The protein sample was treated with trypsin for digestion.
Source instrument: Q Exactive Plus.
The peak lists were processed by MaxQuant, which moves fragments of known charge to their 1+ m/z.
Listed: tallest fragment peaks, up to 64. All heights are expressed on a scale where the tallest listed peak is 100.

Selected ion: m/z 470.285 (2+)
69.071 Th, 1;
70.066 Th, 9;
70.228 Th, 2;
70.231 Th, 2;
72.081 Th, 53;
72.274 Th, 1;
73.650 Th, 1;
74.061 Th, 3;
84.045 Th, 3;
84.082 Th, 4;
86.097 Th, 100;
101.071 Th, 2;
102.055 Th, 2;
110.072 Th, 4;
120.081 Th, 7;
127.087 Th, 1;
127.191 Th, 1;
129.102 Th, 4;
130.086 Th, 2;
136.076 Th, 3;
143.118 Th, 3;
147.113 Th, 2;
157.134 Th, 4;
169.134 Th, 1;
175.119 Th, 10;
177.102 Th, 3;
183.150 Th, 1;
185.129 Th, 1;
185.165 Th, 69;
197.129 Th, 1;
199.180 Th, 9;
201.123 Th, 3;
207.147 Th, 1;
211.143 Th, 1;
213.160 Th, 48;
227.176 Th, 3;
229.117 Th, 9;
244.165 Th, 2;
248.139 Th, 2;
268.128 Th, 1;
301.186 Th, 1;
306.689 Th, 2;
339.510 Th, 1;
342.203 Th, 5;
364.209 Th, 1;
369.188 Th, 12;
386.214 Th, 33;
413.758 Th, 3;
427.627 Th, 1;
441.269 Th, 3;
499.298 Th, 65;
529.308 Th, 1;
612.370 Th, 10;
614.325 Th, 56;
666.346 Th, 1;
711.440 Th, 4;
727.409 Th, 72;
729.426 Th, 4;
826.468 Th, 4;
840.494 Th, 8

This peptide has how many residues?
Residues: 8.

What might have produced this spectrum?
- VLIDIPNR (0.99)

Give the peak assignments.
175.119 y1 +R, 386.214 y3 +PN, 499.298 y4 +I, 614.325 y5 +D, 727.409 y6 +I, 364.209 y6^2+, 840.494 y7 +L, 213.160 b2 +VL, 441.269 b4 +ID, 369.188 y3-NH3, 185.165 a2, 183.150 IP-CO internal, 199.180 LI-CO internal, 201.123 ID-CO internal, 211.143 IP internal, 227.176 LI internal, 229.117 ID internal, 342.203 LID internal, 70.066 imm(P), 72.081 imm(V), 86.097 imm(L/I)